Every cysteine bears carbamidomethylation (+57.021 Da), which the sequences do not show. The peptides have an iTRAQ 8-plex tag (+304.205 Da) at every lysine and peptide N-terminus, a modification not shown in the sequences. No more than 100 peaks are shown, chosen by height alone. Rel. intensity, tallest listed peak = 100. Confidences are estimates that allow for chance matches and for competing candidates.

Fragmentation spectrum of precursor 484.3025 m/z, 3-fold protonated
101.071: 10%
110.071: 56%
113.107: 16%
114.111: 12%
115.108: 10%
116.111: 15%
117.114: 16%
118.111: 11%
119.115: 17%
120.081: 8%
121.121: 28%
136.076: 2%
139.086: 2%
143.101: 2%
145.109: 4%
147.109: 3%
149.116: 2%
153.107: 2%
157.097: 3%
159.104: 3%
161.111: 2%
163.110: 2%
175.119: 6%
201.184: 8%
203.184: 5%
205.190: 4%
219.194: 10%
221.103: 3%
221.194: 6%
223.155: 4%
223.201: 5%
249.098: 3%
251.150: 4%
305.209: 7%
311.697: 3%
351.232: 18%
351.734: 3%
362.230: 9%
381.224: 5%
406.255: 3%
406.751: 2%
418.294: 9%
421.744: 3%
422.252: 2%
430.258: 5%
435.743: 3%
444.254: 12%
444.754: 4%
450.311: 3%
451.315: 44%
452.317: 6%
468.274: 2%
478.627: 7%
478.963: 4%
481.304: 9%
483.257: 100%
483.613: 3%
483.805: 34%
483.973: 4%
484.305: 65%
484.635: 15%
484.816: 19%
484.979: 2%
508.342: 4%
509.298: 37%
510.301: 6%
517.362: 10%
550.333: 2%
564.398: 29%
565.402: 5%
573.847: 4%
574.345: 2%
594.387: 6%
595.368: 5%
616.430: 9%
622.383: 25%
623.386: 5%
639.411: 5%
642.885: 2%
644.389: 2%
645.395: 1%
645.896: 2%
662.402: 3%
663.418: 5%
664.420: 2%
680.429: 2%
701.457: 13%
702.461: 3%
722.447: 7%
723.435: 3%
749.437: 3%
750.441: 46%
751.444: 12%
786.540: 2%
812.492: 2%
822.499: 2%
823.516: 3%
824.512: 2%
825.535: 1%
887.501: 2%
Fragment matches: 451.315 -> y1, 564.398 -> y2, 701.457 -> y3, 351.232 -> y3^2, 362.230 -> b1, 509.298 -> b2, 622.383 -> b3, 750.441 -> b4, 887.501 -> b5, 444.254 -> b5^2, 812.492 -> y4-17, 406.751 -> y4-17^2, 435.743 -> b5-17^2, 481.304 -> a2, 594.387 -> a3, 722.447 -> a4, 478.627 -> parent-17^3, 484.305 -> parent^3, 223.155 -> internal HL-28, 251.150 -> internal HL, 101.071 -> immonium Q, 110.071 -> immonium H, 305.209 -> whole tag, 113.107 -> reporter ion, 114.111 -> reporter ion, 115.108 -> reporter ion, 116.111 -> reporter ion, 117.114 -> reporter ion, 118.111 -> reporter ion, 119.115 -> reporter ion, 121.121 -> reporter ion, 351.734 -> y3^2 13C, 444.754 -> b5^2 13C, 452.317 -> y1 13C, 478.963 -> parent-17^3 13C, 484.635 -> parent^3 13C, 510.301 -> b2 13C, 565.402 -> y2 13C, 623.386 -> b3 13C, 702.461 -> y3 13C, 751.444 -> b4 13C
Candidate peptides: {"GFLQHLK": "secure"}
PTMs: only the fixed ones | Monoisotopic mass: 1449.8917 Da | Precursor error: -4.2 ppm | Share of listed intensity explained: 63% | Cleavages seen: 6 of 6 | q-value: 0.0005 | Source protein: ATP-dependent RNA helicase (PTTT1_LOCUS31719, A0A8J9X6I7) | Taxon: Phaeodactylum tricornutum | Precursor neutral mass: 1449.886 Da | Stretches of unproven order: none

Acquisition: Source organism: Phaeodactylum tricornutum. Enzyme: trypsin. Recorded on LTQ Orbitrap Velos.